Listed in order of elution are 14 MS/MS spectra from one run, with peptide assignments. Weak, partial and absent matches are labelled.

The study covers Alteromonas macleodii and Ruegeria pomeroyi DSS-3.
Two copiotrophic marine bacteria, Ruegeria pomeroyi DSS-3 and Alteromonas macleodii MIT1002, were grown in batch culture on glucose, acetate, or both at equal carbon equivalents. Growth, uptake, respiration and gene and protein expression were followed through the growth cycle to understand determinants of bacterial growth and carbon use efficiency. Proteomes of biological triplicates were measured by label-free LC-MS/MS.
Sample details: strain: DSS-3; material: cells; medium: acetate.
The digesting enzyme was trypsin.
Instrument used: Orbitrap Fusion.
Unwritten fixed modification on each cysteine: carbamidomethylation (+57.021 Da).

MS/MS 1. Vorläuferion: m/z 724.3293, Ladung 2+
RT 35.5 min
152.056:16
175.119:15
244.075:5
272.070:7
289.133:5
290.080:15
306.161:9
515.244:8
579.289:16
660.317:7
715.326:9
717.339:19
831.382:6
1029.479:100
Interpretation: ECKPTNGPGAEMR at M+1
P(correct): 99%
Mods: only the fixed ones; Elemental formula: C57H95N19O21S2; Matched intensity: 91%; Order not shown by the fragments: E1-C2, P4-T5, P8-E11
Identified fragments: {"y10": 1029.479, "y7": 717.339, "y11++": 579.289, "y1": 175.119, "b2": 290.080, "precursor-NH3++": 715.326, "y2": 306.161, "y10++": 515.244, "y6": 660.317, "b2-H2O": 272.070, "y8": 831.382, "y2-NH3": 289.133}

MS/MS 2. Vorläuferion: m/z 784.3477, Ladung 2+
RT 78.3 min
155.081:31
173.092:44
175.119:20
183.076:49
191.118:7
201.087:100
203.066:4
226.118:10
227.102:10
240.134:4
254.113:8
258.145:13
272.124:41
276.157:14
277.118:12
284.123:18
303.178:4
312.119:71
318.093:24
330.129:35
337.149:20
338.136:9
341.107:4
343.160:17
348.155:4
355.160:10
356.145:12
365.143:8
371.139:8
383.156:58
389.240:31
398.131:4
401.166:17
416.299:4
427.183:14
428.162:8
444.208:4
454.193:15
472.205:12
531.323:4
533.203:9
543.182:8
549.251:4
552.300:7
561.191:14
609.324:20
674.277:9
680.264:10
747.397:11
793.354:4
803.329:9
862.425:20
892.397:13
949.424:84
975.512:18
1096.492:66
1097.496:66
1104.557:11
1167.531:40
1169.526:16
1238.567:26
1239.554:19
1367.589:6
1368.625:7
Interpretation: EAEAAFGN(-nh3)GEGYLEK
P(correct): 70%
Close rivals: anything else - 30%
Identified fragments: {"b2": 201.087, "y9": 949.424, "b3-H2O": 312.119, "y10 M+1": 1097.496, "y10": 1096.492, "b4-H2O": 383.156, "b2-H2O": 183.076, "a2": 173.092, "int AEA": 272.124, "y11": 1167.531, "b3": 330.129, "y3": 389.240, "y12": 1238.567, "y5": 609.324, "int AEAA": 343.160, "b4": 401.166, "b5-H2O": 454.193, "y2": 276.157, "y2-H2O": 258.145, "y8": 892.397, "b5": 472.205, "int AEA-H2O": 254.113, "y4": 552.300, "int GN(-nh3)GE": 341.107, "a5": 444.208}

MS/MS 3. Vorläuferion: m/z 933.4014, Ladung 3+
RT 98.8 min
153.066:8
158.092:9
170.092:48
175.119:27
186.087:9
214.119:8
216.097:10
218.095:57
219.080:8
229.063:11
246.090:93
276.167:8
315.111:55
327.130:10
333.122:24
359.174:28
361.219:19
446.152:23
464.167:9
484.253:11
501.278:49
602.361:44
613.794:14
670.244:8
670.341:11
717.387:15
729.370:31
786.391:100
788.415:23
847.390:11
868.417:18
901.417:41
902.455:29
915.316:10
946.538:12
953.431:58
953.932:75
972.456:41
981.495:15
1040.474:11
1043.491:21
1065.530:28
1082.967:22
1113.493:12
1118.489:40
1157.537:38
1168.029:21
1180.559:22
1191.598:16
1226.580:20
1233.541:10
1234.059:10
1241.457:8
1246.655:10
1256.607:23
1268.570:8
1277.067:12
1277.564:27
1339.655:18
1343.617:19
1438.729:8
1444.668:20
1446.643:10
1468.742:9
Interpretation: not identified

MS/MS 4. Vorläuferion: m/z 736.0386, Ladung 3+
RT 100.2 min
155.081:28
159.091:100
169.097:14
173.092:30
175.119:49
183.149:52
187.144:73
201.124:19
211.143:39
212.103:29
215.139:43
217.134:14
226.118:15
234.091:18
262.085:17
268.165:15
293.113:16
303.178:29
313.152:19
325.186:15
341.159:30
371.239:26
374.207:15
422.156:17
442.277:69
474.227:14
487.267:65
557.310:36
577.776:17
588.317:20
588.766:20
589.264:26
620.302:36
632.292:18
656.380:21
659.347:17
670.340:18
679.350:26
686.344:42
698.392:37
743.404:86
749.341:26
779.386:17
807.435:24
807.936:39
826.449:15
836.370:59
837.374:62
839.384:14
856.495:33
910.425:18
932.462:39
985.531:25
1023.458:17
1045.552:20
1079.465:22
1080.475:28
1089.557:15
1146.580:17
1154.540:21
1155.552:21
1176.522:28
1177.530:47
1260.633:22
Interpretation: TIMGASTGDLTTAEISVDAPVR at M+1
P(correct): 90%
Mods: none; Elemental formula: C92H157N25O35S; Matched intensity: 24%; Order not shown by the fragments: T1-I2, M3-A13, S16-V17, P20-V21
Identified fragments: {"y7": 743.404, "a2": 187.144, "y4": 442.277, "y1": 175.119, "b2": 215.139, "y5": 557.310, "y8": 856.495, "y3": 371.239, "y9": 985.531, "int APV": 268.165}

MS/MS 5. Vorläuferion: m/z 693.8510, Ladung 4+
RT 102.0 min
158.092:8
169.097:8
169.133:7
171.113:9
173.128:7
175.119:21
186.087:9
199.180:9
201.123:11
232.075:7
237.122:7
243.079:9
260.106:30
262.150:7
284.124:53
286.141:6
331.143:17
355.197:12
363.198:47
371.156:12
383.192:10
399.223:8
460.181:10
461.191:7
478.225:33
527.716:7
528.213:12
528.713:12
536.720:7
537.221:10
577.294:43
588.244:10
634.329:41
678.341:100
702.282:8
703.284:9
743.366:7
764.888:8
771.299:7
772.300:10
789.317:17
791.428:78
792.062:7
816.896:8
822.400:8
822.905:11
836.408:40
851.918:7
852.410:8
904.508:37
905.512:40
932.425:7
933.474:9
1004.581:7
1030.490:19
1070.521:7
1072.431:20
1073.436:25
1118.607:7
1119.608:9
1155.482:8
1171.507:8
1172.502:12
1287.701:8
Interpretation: DELIARMQAEGANSPADVLLTVDTSR
P(correct): 90%
Mods: none; Elemental formula: C115H194N34O43S; Precursor error: -0.4 ppm; Matched intensity: 50%; Order not shown by the fragments: D1-A16, D17-V18
Identified fragments: {"y6": 678.341, "y7": 791.428, "int PAD": 284.124, "y3": 363.198, "y5": 577.294, "y8 M+1": 905.512, "y8": 904.508, "y4": 478.225, "y1": 175.119, "int MQA": 331.143, "int SPAD": 371.156, "int PADV": 383.192, "y10 M+1": 1119.608, "y1-NH3": 158.092, "int ADVL": 399.223, "y10": 1118.607, "y2": 262.150, "int ADV": 286.141}

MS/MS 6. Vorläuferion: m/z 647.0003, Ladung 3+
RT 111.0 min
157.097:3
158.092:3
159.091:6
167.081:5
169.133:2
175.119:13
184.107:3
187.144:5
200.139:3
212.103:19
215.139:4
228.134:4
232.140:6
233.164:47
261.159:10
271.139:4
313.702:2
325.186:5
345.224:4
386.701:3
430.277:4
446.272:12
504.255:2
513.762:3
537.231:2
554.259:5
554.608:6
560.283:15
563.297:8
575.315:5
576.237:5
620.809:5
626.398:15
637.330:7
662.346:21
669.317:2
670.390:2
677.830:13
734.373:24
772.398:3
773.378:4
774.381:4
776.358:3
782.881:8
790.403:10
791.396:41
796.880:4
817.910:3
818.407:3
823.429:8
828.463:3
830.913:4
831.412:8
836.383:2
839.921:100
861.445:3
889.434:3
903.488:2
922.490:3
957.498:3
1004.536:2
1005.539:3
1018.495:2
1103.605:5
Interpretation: FLPNLNDVTLQSETLGR and a sodium ion in place of a proton (+21.982 Da), position not fixed by the fragments
P(correct): 90%
Identified fragments: {"y15++": 839.921, "a2": 233.164, "y14++": 791.396, "y13++": 734.373, "y6": 662.346, "int PN": 212.103, "y15+++": 560.283, "y12++": 677.830, "y1": 175.119, "y4": 446.272, "b2": 261.159, "y7": 790.403, "y15-NH3++": 831.412, "y14-NH3++": 782.881, "y2": 232.140, "int PNLND(na)": 576.237, "y5": 575.315, "y10": 1103.605, "int TL-CO": 187.144, "int LPN": 325.186, "y11++": 620.809, "y3": 345.224, "y15-H2O++": 830.913, "int NL": 228.134, "int TL": 215.139, "y7-NH3": 773.378, "y7-H2O": 772.398, "int NL-CO": 200.139, "int PN-CO": 184.107, "y9 M+1": 1005.539, "y7-H2O++": 386.701, "y1-NH3": 158.092, "y8": 903.488, "b7": 836.383, "y9": 1004.536, "b9-H2O": 1018.495, "y12-NH3++": 669.317}

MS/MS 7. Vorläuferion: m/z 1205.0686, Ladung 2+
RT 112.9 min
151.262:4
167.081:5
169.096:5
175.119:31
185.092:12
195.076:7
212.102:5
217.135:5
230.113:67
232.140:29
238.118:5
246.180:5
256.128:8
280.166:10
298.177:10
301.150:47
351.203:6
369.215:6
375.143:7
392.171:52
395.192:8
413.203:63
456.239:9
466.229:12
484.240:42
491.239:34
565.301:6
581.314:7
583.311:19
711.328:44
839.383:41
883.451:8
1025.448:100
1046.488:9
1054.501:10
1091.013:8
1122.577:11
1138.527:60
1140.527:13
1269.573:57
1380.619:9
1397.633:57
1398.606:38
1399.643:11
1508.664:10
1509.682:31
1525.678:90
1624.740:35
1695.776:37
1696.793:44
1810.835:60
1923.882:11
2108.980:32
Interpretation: TQAPSIDAVQQMLGEQGYVCGR at M+1
P(correct): 99%
Mods: only the fixed ones; Elemental formula: C100H162N30O35S2; Matched intensity: 84%; Order not shown by the fragments: T1-Q2, P4-S5, G14-E15, G17-Y18
Identified fragments: {"y9": 1025.448, "y13": 1525.678, "b2": 230.113, "int PSID": 413.203, "y16": 1810.835, "y10": 1138.527, "y11": 1269.573, "y12": 1397.633, "y3": 392.171, "b3": 301.150, "y6": 711.328, "y15 M+1": 1696.793, "int PSIDA": 484.240, "y7": 839.383, "y15": 1695.776, "y14": 1624.740, "y4": 491.239, "y1": 175.119, "y2": 232.140, "int PSIDAV": 583.311, "int PS": 185.092, "y17": 1923.882, "y13-NH3": 1508.664, "int PSI-H2O": 280.166, "y19++": 1054.501, "int PSI": 298.177, "y12-NH3": 1380.619, "int APS": 256.128, "b9": 883.451, "y3-NH3": 375.143, "int APSI": 369.215, "int APS-H2O": 238.118, "int PS-H2O": 167.081, "b2-H2O": 212.102, "int AP": 169.096}

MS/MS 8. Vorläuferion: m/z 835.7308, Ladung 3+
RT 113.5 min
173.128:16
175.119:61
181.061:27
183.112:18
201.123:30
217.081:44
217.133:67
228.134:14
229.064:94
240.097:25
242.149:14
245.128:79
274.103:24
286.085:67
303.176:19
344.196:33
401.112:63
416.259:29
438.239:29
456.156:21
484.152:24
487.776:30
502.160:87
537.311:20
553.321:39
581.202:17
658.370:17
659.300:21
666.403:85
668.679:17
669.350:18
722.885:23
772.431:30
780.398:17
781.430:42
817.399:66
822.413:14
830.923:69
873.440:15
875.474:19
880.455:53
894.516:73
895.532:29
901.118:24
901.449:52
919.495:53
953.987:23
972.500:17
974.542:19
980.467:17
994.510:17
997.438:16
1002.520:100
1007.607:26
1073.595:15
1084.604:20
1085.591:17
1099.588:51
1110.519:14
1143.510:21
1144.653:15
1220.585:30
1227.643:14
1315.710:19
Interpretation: MN(-nh3)GDTPFVTDEGNHILDLHLQR
P(correct): 70%
Close rivals: anything else - 30%
Identified fragments: {"y17++": 1002.520, "b2": 229.064, "b5": 502.160, "y5": 666.403, "int PF": 245.128, "y7": 894.516, "y14++": 830.923, "int PF-CO": 217.133, "b3": 286.085, "b4": 401.112, "y1": 175.119, "y15++": 880.455, "int DT": 217.081, "y6": 781.430, "y4": 553.321, "int PFV": 344.196, "int VT": 201.123, "y3": 416.259, "y8": 1007.607, "int GDT": 274.103, "b5-H2O": 484.152, "y12++": 722.885, "y16++": 953.987, "y2": 303.176, "y11": 1315.710, "int VT-H2O": 183.112, "y11++": 658.370, "b6-H2O": 581.202, "y13++": 780.398, "int VT-CO": 173.128, "y9": 1144.653, "int LQ": 242.149, "y14-NH3++": 822.413}

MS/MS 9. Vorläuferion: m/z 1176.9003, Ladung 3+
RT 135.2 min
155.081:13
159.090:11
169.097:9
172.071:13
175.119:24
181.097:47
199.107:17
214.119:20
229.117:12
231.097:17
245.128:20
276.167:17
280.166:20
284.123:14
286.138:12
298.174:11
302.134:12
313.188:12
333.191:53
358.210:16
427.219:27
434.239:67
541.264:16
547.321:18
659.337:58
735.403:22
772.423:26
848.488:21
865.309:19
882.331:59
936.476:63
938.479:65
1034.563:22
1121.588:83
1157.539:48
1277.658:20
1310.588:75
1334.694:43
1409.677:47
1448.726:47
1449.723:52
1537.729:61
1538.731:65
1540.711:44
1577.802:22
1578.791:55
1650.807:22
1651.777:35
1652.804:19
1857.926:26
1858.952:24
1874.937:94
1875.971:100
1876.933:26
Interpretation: YDENGGM(ox)VPFLATEIPTVENGGVSADLTSITWK at M+1
P(correct): 75%
Close rivals: YDENGGM(ox)VPFLATEIPTVEN(deam)GGVSADLTSITWK - 15%
Either deamidation, or the instrument picked a heavier isotope.
Identified fragments for the first candidate: {"y18": 1874.937, "y10": 1121.588, "b12": 1310.588, "y3": 434.239, "b8": 882.331, "y13-NH3++": 659.337, "y2": 333.191, "y14 M+1": 1449.723, "int PT-H2O": 181.097, "y14": 1448.726, "y13": 1334.694, "int PTVE": 427.219, "y18-NH3": 1857.926, "y15": 1577.802, "y6": 735.403, "y9": 1034.563, "y7": 848.488, "int PF": 245.128, "int PTV-H2O": 280.166, "int GGV": 214.119, "y12": 1277.658, "b8-NH3": 865.309, "y4": 547.321, "int TE": 231.097, "int PT": 199.107, "int PTVEN": 541.264, "int PFL": 358.210, "int ATE-H2O": 284.123, "int NG": 172.071, "int VE": 229.117, "int ATE": 302.134, "int PTV": 298.174, "immonium W": 159.090}

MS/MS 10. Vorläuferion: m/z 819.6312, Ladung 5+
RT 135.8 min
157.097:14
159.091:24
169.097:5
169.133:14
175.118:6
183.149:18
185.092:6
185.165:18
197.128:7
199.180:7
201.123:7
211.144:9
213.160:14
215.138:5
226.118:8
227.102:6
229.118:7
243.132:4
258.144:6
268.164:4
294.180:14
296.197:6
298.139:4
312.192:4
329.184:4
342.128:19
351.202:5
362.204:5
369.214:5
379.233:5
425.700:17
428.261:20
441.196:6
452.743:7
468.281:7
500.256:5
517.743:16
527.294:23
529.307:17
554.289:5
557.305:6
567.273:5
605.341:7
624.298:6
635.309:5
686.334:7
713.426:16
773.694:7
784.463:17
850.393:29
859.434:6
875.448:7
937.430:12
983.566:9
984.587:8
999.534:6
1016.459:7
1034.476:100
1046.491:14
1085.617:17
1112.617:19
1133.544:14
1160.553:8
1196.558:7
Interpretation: IVTLKGEEIEPVVTWGTSPEDVLPITGVVPSPEDFTGGK at M+1
P(correct): 90%
Mods: none; Elemental formula: C186H294N42O61; Matched intensity: 64%; Order not shown by the fragments: I1-V2, T3-I9, V12-V28, P32-E33, D34-F35, T36-K39
Identified fragments: {"y10": 1034.476, "y8": 850.393, "immonium W": 159.091, "int PED": 342.128, "b10": 1112.617, "int LP-CO": 183.149, "a2": 185.165, "y8++": 425.700, "y10++": 517.743, "int PV-CO": 169.133, "int PIT-H2O": 294.180, "y11": 1133.544, "b2": 213.160, "int GV": 157.097, "y9": 937.430, "int LP": 211.144, "b9": 983.566, "int VT": 201.123, "int PV": 197.128, "b11++": 605.341, "y10-H2O": 1016.459, "int PITGV": 468.281, "int EP": 227.102, "y6": 624.298, "int PEDV": 441.196, "b3-H2O": 296.197, "int SP": 185.092, "int TGV": 258.144, "int TL": 215.138, "int PITG": 369.214, "y4": 362.204, "y11++": 567.273, "int EI": 243.132, "int PIT": 312.192}

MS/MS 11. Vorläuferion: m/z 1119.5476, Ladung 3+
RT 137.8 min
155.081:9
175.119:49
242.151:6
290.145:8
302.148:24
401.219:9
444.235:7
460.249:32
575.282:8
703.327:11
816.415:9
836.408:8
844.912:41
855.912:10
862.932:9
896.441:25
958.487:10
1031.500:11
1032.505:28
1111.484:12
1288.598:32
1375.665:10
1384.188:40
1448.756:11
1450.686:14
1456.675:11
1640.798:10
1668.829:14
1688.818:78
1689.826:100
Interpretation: LGFNGTPSFVVEDALVPGFVEQSQLQDAVDR + a sodium ion in place of a proton (+21.982 Da) (site open)
P(correct): 40%
Close rivals: anything else - 60%
Identified fragments: {"y15 M+1": 1689.826, "y15": 1688.818, "y1": 175.119, "y15++": 844.912, "y25++": 1384.188, "y4": 460.249, "y11": 1288.598, "int PGF": 302.148, "b16": 1668.829, "y6": 703.327, "y9": 1031.500, "b14": 1456.675, "y25-NH3++": 1375.665, "y7": 816.415, "int VPGF": 401.219, "int PG": 155.081, "y15-NH3++": 836.408, "y5": 575.282, "y2": 290.145, "int QL": 242.151}

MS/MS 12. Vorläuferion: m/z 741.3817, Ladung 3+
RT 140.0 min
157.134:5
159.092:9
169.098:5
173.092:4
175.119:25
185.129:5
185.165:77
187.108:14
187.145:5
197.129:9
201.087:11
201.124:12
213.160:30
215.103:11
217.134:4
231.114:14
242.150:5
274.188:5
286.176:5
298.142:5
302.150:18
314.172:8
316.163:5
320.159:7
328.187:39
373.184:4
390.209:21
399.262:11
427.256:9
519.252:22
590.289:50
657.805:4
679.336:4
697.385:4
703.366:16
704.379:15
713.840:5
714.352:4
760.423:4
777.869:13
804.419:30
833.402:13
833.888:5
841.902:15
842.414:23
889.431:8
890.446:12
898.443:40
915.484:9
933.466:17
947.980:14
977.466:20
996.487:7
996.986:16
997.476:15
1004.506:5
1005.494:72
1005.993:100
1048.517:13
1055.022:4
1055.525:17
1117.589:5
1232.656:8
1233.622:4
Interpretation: LVDVLQQLGETAETLAESQR with a sodium ion in place of a proton (+21.982 Da); the site is not settled
P(correct): 90%
Identified fragments: {"y18++ M+1": 1005.993, "a2": 185.165, "y18++": 1005.494, "y5": 590.289, "y16++": 898.443, "b3": 328.187, "y7": 804.419, "b2": 213.160, "y1": 175.119, "y4": 519.252, "y3": 390.209, "y8": 933.466, "y6": 703.366, "y18-NH3++": 996.986, "y15++": 841.902, "int VD-CO": 187.108, "y17++": 947.980, "y15-NH3++": 833.402, "y14++": 777.869, "int AE": 201.087, "int VD": 215.103, "a4": 399.262, "b4": 427.256, "int VDV": 314.172, "y16-H2O++": 889.431, "y18-H2O++": 996.487, "b10": 1117.589, "int LA": 185.129, "y13++": 713.840, "int LA-CO": 157.134, "int TLA": 286.176, "y9": 1004.506, "int LQ": 242.150, "int TA": 173.092, "y19++": 1055.022, "y3-NH3": 373.184}

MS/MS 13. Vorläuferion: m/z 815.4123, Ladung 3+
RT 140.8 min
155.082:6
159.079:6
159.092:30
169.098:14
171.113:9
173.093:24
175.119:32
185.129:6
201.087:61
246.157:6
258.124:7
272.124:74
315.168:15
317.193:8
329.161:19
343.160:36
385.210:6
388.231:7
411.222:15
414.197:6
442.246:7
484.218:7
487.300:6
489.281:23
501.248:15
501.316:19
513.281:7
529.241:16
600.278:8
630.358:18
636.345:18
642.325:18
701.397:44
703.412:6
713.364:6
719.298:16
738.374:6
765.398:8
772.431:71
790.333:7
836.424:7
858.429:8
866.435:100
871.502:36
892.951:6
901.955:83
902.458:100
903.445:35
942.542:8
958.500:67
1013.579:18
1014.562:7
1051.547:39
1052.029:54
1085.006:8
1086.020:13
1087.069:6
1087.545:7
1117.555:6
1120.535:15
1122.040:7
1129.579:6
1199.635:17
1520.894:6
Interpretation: AEAAWLAPALNDADAAVAAELAAAR with a sodium ion in place of a proton (+21.982 Da); the site is not settled
P(correct): 90%
Identified fragments: {"y18++": 866.435, "y19++ M+1": 902.458, "y19++": 901.955, "b3": 272.124, "y8": 772.431, "y20++": 958.500, "b2": 201.087, "y7": 701.397, "y21++": 1051.547, "b4": 343.160, "y9": 871.502, "y1": 175.119, "immonium W": 159.092, "a2": 173.093, "int AAW": 329.161, "y5": 501.316, "b6": 642.325, "y11": 1013.579, "y6": 630.358, "y13": 1199.635, "b5": 529.241, "a4": 315.168, "a5": 501.248, "int AP": 169.098, "int AV": 171.113, "y10": 942.542, "y3": 317.193, "int AAWL": 442.246, "int AW": 258.124, "y4": 388.231, "int AAEL": 385.210, "b7": 713.364, "y2": 246.157, "y19-H2O++": 892.951, "int LA": 185.129}

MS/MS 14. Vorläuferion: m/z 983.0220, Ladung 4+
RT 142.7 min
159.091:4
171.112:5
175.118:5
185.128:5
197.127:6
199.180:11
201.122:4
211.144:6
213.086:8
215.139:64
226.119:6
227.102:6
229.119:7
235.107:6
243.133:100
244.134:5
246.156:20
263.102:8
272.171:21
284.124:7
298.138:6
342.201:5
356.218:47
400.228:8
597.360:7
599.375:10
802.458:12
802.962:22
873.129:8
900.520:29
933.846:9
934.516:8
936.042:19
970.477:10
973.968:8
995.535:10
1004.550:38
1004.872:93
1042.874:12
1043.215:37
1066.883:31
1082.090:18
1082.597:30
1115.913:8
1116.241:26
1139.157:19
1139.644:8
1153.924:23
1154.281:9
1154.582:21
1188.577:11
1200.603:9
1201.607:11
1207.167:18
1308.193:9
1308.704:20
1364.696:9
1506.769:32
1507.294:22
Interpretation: LELLDFADPDALSDHLYEAPVPEALATPVLPLGNRR at M+1
P(correct): 90%
Mods: none; Elemental formula: C178H279N45O55; Matched intensity: 52%; Order not shown by the fragments: L1-E2, D5-A7, P9-D10, A11-L12, S13-D14, H15-L16, Y17-E18, P20-V21, P22-L25, A26-R35
Identified fragments: {"b2": 243.133, "a2": 215.139, "b3": 356.218, "y28+++": 1004.550, "y29+++ M+1": 1043.215, "y20++ M+1": 1082.597, "y17++": 900.520, "y32+++": 1153.924, "y15++ M+1": 802.962, "y24++ M+1": 1308.704, "y18++": 936.042, "y22++": 1207.167, "y20++": 1082.090, "y15++": 802.458, "y29+++": 1042.874, "y26+++": 933.846, "y24++": 1308.193, "int ADP": 284.124, "y11++": 597.360, "int EAP": 298.138, "int LLD": 342.201, "y1": 175.118}